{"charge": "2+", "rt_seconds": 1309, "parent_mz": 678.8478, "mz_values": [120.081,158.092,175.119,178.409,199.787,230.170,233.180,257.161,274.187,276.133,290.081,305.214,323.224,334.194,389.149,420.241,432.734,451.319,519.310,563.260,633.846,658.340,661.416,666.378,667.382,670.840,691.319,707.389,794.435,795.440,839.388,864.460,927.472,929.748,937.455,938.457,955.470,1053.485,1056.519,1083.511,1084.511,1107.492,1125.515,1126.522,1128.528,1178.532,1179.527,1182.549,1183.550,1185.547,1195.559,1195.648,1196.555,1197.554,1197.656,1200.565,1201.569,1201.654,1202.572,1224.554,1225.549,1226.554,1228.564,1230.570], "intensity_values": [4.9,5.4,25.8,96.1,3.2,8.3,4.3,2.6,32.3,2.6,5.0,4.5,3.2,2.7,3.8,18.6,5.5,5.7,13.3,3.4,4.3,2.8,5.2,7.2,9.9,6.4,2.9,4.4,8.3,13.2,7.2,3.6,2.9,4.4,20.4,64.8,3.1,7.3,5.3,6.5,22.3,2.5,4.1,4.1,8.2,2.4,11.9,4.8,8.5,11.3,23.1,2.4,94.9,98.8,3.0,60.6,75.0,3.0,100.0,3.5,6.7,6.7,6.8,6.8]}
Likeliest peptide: [TMTpro]-DVFQC[Carbamidomethyl]EVR
Match probability: 90%
PTMs: a TMTpro tag on the N-terminus and carbamidomethylation on C5; Elemental formula: C52[13C]7H94N14[15N]2O18S; Calculated mass: 1355.6828 Da; Precursor error: -1.3 ppm; Explained intensity: 15%; Bond coverage: 6 of 7; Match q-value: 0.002; Neutral mass: 1355.681 Da; Residues the ladder does not order: C5-E6
Annotation:
y1	175.119
y2	274.187
y4	563.260
y5	691.319
y7	937.455
b1	420.241
b2	519.310
b3	666.378
b4	794.435
b6	1083.511
y1-NH3	158.092
y2-NH3	257.161
imm F	120.081
intact tag	305.214

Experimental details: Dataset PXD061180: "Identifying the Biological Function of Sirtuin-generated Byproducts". The sample was prepared from Homo sapiens. The sample: strain: HCT116; material: cell lysate; extract: soluble fraction after 48-58 °C heat gradient; multiplexed treatments: water control, O-acetyl-ADP-ribose, ADP-ribose, nicotinamide, NAD, AMP (1 mM each). Digestion protease: trypsin. Spectra were recorded on Orbitrap Fusion Lumos using HCD fragmentation.